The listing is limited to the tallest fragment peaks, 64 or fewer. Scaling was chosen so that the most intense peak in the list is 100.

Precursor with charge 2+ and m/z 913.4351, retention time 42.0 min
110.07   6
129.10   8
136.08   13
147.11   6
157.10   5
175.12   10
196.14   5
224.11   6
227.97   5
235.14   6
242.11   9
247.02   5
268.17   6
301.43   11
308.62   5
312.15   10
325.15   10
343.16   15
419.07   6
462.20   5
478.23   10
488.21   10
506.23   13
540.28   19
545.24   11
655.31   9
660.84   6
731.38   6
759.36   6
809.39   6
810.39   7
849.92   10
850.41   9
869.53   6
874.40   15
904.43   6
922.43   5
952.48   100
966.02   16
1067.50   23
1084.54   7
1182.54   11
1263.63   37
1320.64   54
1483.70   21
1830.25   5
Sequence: PSGTYGPVDPTVDTTYR - secure
Modified residues: none | Calculated mass: 1824.8530 Da | Mass error: +1.4 ppm | Intensity explained: 73% | Bond coverage: 9 of 16 | Organism: Danio rerio | Measured neutral mass: 1824.856 Da | Stretches of unproven order: P1-G3, P7-V8, P10-V12, T14-Y16
Fragment assignments:
y1 175.12
y4 540.28
y5 655.31
y8 952.48
y9 1067.50
y11 1263.63
y12 1320.64
y12^2 660.84
y13 1483.70
b3 242.11
b4 343.16
b5 506.23
b8 759.36
b9 874.40
b3-H2O 224.11
b4-H2O 325.15
b5-H2O 488.21
b6-H2O 545.24
a2 157.10
a5 478.23
a8 731.38
p-H2O^2 904.43
int PVD 312.15
imm(Y) 136.08

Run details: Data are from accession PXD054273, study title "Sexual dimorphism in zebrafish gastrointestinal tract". The specimen is from Danio rerio. Sample conditions: material: gastrointestinal tract. The digest was prepared with trypsin. The instrument was Q Exactive HF, and the fragmentation method was HCD.